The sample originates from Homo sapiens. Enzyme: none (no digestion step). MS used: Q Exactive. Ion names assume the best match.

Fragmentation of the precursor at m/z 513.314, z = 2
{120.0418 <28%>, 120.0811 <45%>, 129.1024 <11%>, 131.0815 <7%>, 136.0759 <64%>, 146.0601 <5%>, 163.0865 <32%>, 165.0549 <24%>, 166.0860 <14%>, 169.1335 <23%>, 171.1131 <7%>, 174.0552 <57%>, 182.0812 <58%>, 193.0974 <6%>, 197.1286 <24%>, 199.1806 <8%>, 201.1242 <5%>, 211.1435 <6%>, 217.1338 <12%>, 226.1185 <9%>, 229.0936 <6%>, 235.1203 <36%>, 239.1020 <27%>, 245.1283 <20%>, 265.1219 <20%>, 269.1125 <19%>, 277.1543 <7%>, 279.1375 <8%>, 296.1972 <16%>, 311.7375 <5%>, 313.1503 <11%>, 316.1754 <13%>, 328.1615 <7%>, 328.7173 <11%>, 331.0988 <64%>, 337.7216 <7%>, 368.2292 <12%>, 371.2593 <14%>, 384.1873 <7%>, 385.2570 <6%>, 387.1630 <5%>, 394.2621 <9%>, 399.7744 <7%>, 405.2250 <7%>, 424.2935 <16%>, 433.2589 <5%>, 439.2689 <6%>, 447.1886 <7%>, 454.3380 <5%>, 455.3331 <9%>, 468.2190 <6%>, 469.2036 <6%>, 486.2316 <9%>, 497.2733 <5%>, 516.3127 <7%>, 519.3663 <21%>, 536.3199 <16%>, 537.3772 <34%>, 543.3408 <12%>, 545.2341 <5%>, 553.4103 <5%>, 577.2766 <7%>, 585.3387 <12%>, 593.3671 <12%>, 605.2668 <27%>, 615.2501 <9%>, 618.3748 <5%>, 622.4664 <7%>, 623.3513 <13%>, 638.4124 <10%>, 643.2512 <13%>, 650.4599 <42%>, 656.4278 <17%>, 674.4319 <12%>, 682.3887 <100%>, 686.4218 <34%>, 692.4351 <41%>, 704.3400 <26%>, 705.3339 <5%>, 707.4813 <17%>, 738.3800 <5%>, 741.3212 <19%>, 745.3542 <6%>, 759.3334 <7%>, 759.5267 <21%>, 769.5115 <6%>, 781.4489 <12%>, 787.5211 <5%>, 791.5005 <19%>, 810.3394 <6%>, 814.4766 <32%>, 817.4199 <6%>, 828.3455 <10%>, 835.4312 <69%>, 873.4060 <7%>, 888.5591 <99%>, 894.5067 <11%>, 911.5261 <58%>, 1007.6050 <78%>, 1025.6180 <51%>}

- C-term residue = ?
  The residue is tyrosine (Y).

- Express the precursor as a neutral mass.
  1024.613 Da; that is (m/z − 1.00728) times 2.

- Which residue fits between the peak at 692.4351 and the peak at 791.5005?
  gap=99.0654; residue=valine (V); residue mass=99.0684

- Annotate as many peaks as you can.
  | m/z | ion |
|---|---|
| 182.0812 | y1 +Y |
| 239.1020 | y2 +G |
| 593.3671 | y5 +KLL |
| 692.4351 | y6 +V |
| 791.5005 | y7 +V |
| 888.5591 | y8 +P |
| 235.1203 | b2 +HP |
| 433.2589 | b4 +VV |
| 217.1338 | b4²⁺ |
| 674.4319 | b6 +KL |
| 337.7216 | b6²⁺ |
| 787.5211 | b7 +L |
| 394.2621 | b7²⁺ |
| 316.1754 | b3-H2O |
| 543.3408 | b5-H2O |
| 656.4278 | b6-H2O |
| 328.7173 | b6-H2O²⁺ |
| 769.5115 | b7-H2O |
| 385.2570 | b7-H2O²⁺ |
| 759.5267 | a7 |
| 1025.6180 | parent |
| 296.1972 | internal-PVV |
| 424.2935 | internal-PVVK |
| 454.3380 | internal-VKLL |
| 537.3772 | internal-PVVKL |
| 650.4599 | internal-PVVKLL |
| 136.0759 | imm Y |

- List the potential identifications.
  HPVVKLLGY
Certainty: 99%
Other contenders: n/a

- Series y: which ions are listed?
  y1, y2, y5, y6, y7 and y8.